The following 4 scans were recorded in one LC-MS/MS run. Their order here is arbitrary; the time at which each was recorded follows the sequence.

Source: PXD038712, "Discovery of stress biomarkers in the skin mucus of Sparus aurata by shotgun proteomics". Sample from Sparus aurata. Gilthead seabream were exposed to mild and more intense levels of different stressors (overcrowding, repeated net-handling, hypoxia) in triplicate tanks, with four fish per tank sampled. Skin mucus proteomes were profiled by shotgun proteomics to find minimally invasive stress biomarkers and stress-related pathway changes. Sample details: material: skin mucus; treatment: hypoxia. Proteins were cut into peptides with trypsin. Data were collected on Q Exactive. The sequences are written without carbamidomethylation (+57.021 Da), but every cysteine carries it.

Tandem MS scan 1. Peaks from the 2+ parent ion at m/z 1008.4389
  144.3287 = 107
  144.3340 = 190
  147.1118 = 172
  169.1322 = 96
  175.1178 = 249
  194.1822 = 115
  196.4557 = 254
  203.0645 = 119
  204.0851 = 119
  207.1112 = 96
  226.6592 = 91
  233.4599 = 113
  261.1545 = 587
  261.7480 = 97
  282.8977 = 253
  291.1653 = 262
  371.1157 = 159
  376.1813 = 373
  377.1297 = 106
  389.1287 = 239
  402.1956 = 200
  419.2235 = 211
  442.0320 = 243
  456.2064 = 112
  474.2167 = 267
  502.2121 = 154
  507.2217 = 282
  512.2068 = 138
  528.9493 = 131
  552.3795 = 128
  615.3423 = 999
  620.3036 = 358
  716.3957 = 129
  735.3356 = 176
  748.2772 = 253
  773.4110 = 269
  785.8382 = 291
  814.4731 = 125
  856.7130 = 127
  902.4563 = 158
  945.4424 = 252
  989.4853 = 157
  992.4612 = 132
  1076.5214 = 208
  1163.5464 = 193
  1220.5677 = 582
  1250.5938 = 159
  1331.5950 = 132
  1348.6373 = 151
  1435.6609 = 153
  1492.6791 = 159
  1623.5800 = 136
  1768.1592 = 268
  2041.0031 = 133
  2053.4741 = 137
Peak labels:
y1	147.1118
y3	291.1653
b4	377.1297
y4-NH3	402.1956
y4	419.2235
y6	615.3423
y7	716.3957
y8	773.4110
y9	902.4563
y10	989.4853
y11	1076.5214
y12	1163.5464
y13	1220.5677
y14-NH3	1331.5950
y14	1348.6373
y15	1435.6609
y16	1492.6791
Best match: SSDSFGSQGSSSEGTPVQGSK
Estimated probability: 99%
Recorded at 29.7 min

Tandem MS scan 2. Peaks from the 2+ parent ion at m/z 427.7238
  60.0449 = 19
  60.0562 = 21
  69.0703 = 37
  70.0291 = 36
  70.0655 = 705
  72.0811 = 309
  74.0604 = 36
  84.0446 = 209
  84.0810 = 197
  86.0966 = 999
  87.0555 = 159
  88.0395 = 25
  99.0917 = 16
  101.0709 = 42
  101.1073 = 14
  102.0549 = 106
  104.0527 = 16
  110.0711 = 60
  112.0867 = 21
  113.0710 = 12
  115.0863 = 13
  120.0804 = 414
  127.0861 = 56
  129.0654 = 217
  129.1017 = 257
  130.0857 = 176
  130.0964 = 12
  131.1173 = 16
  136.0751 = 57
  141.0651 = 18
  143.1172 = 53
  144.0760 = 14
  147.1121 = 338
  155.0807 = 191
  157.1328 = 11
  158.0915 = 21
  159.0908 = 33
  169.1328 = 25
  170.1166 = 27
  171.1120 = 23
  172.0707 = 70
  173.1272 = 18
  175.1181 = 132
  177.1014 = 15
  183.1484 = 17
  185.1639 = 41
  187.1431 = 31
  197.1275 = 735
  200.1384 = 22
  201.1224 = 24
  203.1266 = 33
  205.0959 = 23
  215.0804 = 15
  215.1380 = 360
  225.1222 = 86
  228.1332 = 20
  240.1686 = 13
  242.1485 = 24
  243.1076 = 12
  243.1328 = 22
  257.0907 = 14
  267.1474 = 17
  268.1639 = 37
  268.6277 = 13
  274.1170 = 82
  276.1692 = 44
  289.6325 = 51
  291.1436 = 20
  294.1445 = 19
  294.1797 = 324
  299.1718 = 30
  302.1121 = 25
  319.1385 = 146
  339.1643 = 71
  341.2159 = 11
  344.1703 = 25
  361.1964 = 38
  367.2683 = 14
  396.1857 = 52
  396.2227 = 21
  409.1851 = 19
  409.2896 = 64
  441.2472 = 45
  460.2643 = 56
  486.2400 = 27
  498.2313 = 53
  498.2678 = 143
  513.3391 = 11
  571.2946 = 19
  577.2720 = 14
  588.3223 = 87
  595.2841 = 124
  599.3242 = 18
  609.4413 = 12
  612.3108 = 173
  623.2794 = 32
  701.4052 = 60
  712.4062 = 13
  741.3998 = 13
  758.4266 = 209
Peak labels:
imm. E-H2O	84.0446
imm. K-NH3	84.0810
imm. L/I	86.0966
imm. N	87.0555
imm. K	101.1073
a1	102.0549
imm. F	120.0804
y1-H2O	129.1017
y1-NH3	130.0857
y1	147.1121
a2	215.1380
b2-H2O	225.1222
b2	243.1328
y2-H2O	276.1692
y2	294.1797
int. NGF	319.1385
b3-H2O	339.1643
b4-H2O	396.1857
y3	441.2472
y4	498.2678
y5-NH3	595.2841
y5	612.3108
Best match: EINGFFK
Estimated probability: 99%
Recorded at 67.2 min

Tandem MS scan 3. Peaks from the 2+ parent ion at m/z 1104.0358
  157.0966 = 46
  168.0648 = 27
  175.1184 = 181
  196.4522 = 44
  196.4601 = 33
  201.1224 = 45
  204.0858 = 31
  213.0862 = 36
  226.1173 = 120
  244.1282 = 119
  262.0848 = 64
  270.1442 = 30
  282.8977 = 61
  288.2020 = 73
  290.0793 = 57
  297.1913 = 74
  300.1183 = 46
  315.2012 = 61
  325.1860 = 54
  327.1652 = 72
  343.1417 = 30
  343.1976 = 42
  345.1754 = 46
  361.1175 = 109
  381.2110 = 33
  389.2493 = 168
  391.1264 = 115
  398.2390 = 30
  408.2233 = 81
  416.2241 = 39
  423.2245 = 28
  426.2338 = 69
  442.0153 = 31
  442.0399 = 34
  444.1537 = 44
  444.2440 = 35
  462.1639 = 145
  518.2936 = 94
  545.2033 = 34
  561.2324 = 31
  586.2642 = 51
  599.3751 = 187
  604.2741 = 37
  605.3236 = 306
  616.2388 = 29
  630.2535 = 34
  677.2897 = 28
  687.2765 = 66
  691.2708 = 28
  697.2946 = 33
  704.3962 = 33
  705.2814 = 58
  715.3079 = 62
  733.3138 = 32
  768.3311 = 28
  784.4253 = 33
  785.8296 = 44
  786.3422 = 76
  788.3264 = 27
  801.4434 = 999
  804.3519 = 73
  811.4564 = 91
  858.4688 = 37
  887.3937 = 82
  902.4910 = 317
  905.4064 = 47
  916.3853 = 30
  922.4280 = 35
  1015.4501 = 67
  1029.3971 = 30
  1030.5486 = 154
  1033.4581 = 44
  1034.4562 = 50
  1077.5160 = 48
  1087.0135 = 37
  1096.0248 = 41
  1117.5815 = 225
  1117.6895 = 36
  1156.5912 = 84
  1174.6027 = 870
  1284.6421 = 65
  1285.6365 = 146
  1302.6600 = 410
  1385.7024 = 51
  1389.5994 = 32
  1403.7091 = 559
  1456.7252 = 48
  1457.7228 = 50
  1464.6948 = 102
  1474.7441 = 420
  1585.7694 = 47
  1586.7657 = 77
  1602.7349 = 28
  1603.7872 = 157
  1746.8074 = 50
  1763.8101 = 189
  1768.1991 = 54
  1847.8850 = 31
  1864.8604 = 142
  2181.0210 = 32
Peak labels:
b2	157.0966
y1	175.1184
int. VT	201.1224
b3-H2O	226.1173
b3	244.1282
int. TC	262.0848
y2	288.2020
int. CE	290.0793
a4	315.2012
b4-H2O	325.1860
int. QTP	327.1652
b4	343.1976
int. GSVT	345.1754
int. CEA	361.1175
y3	389.2493
int. TCE	391.1264
b5-H2O	426.2338
b5	444.2440
int. TCEA	462.1639
y4	518.2936
b6-H2O	586.2642
b6	604.2741
y5	605.3236
y6	704.3962
b7-H2O	715.3079
b7	733.3138
b8-H2O	786.3422
y7	801.4434
b8	804.3519
b9-H2O	887.3937
y8	902.4910
b9	905.4064
b10-H2O	1015.4501
y9	1030.5486
b10	1033.4581
b10 13C	1034.4562
y10	1117.5815
y11-H2O	1156.5912
y11	1174.6027
y12-H2O	1284.6421
y12-NH3	1285.6365
y12	1302.6600
y13-H2O	1385.7024
b14-NH3	1389.5994
y13	1403.7091
y14-H2O	1456.7252
y14-NH3	1457.7228
y14	1474.7441
y15-H2O	1585.7694
y15-NH3	1586.7657
b16	1602.7349
y15	1603.7872
y16	1763.8101
y17	1864.8604
Best match: VGSVTCEATQGSQTPVSETLR
Estimated probability: 99%
Recorded at 61.9 min

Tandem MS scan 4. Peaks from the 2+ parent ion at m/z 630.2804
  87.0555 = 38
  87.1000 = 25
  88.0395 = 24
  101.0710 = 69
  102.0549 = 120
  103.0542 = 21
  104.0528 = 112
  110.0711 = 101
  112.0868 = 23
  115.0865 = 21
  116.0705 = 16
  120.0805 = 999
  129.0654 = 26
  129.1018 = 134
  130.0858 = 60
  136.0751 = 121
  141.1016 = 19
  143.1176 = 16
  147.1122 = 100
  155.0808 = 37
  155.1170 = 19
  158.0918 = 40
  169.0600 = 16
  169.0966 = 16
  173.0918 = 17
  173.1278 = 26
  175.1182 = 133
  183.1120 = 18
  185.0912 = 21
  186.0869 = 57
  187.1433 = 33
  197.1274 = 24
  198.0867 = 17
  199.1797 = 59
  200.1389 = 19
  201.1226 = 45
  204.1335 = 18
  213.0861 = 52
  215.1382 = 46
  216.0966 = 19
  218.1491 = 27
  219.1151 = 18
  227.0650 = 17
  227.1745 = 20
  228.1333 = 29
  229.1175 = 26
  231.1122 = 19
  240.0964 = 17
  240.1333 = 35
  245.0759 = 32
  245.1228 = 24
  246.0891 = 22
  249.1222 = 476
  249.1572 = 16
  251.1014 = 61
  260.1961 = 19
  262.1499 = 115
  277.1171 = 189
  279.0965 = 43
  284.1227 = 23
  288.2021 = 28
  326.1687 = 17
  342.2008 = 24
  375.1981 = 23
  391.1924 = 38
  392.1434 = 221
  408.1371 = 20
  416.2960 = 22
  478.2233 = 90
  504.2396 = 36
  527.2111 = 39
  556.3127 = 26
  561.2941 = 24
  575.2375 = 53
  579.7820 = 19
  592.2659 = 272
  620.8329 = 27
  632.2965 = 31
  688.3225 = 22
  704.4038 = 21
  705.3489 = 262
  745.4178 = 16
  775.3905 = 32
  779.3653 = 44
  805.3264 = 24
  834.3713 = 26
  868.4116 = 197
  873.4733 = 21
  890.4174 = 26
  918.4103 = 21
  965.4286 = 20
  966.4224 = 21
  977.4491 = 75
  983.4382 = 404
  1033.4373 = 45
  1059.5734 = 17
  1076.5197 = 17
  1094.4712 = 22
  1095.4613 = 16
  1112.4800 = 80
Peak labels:
imm. N	87.0555
imm. D	88.0395
imm. E	102.0549
imm. R-NH3	112.0868
imm. F	120.0805
imm. Y	136.0751
y1-NH3	158.0918
y1	175.1182
int. LN-CO	200.1389
int. ED-H2O	227.0650
int. LN	228.1333
int. ED	245.0759
y2-NH3	245.1228
a2	249.1222
int. DY-CO	251.1014
y2	262.1499
b2	277.1171
int. DY	279.0965
y3	391.1924
b3	392.1434
int. EDY	408.1371
y4	478.2233
y5-NH3	575.2375
y5	592.2659
y6-NH3	688.3225
y6	705.3489
y7	868.4116
y8-H2O	965.4286
y8	983.4382
y9-H2O	1094.4712
y9-NH3	1095.4613
y9	1112.4800
Best match: FEDYLNSESR
Estimated probability: 99%
Recorded at 57.8 min